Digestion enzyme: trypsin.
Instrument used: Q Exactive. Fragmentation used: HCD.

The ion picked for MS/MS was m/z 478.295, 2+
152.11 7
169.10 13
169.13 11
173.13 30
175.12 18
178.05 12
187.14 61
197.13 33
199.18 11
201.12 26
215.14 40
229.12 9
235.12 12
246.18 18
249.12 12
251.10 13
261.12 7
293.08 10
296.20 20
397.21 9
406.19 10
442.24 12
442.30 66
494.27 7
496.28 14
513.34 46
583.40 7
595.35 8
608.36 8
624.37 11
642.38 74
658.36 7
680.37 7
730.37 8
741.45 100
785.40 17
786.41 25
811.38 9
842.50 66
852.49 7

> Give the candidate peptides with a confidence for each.
ITVEAPVVK
Match confidence: secure
Competing matches: none close

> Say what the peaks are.
int. AP 169.10, int. TV-CO 173.13, a2 187.14, b2-H2O 197.13, int. TV 201.12, b2 215.14, int. VE 229.12, y2 246.18, b3-H2O 296.20, int. VEAP 397.21, y4 442.30, b5-H2O 496.28, y5 513.34, y6-H2O 624.37, y6 642.38, y7 741.45, y8 842.50

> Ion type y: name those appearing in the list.
y2, y4, y5, y6, y7 and y8.

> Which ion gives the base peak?
You are looking at y7 at m/z 741.45, which corresponds to the last 7 residues (VEAPVVK), charge 1+.